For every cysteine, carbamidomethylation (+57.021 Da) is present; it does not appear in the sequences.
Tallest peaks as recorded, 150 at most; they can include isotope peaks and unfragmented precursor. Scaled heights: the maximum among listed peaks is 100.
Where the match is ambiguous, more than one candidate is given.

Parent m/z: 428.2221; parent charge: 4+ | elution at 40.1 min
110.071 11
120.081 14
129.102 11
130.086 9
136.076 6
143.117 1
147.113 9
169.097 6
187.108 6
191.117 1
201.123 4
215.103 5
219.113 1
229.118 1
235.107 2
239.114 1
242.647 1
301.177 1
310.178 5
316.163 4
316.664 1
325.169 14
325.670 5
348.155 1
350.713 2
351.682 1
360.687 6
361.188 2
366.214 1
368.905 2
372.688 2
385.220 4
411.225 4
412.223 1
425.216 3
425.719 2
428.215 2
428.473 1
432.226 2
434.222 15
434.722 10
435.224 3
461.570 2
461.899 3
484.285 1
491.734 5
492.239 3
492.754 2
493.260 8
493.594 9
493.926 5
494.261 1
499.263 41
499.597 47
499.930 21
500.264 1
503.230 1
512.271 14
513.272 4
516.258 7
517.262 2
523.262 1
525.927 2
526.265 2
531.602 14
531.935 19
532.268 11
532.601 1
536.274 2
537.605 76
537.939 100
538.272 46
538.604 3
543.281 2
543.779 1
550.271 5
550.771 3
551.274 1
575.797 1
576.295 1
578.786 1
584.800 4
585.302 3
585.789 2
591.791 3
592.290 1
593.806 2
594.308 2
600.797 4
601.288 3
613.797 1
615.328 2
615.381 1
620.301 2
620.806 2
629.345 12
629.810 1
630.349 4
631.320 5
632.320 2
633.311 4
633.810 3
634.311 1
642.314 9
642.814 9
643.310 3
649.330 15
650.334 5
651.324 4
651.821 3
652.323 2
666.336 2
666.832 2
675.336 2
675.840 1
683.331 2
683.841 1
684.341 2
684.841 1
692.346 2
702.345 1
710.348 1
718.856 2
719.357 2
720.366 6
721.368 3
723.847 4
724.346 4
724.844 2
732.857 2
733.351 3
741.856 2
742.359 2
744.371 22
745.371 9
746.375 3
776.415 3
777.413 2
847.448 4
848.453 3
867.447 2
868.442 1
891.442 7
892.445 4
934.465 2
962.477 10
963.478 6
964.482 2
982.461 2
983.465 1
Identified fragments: y1+ +K at 147.113 | y2+ +Y at 310.178 | y3+ +T at 411.225 | y4+ +T at 512.271 | y5+ +H at 649.330 | y5++ at 325.169 | y6+ +A at 720.366 | y6++ at 360.687 | y7++ +F at 434.222 | y8+ +D at 982.461 | y8++ at 491.734 | y10++ +MI at 613.797 | y11+++ +R at 461.570 | y12+++ +I at 499.263 | y13+++ +D at 537.605 | b2+ +VD at 215.103 | b4+ +IR at 484.285 | b4++ at 242.647 | b5+ +M at 615.328 | y1-H2O+ at 129.102 | y1-NH3+ at 130.086 | y4-H2O+ at 494.261 | y5-H2O+ at 631.320 | y5-H2O++ at 316.163 | y6-H2O++ at 351.682 | y7-H2O++ at 425.216 | y11-NH3++ at 683.331 | b12-NH3++ at 692.346 | a2+ at 187.108 | int FA-CO at 191.117 | int DI-CO at 201.123 | int FA at 219.113 | int DI at 229.118 | int HT at 239.114 | int DIR at 385.220 | int DIRM at 516.258 | Imm-H at 110.071 | Imm-F at 120.081 | Imm-Y at 136.076 | y5-H2O++ isotope at 316.664 | y5++ isotope at 325.670 | y6++ isotope at 361.188 | y7-H2O++ isotope at 425.719 | y7++ isotope at 434.722 | y7++ 2nd isotope at 435.224 | y8++ isotope at 492.239 | y12+++ isotope at 499.597 | y12+++ 2nd isotope at 499.930 | y12+++ 3rd isotope at 500.264 | y4+ isotope at 513.272 | int DIRM isotope at 517.262 | y13+++ isotope at 537.939 | y13+++ 2nd isotope at 538.272 | y13+++ 3rd isotope at 538.604 | y5-H2O+ isotope at 632.320 | y5+ isotope at 650.334 | y6+ isotope at 721.368 | y8+ isotope at 983.465
Assignment: VDIRMIDFAHTTYK
How sure: secure, 99%
Chemical formula: C77H120N20O22S; Theoretical neutral mass: 1708.8607 Da; Error: -0.8 ppm; Neutral mass: 1708.859 Da

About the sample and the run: Experimental condition: run type: standard. Fragmentation method: HCD. Sample: chemically synthesised peptides.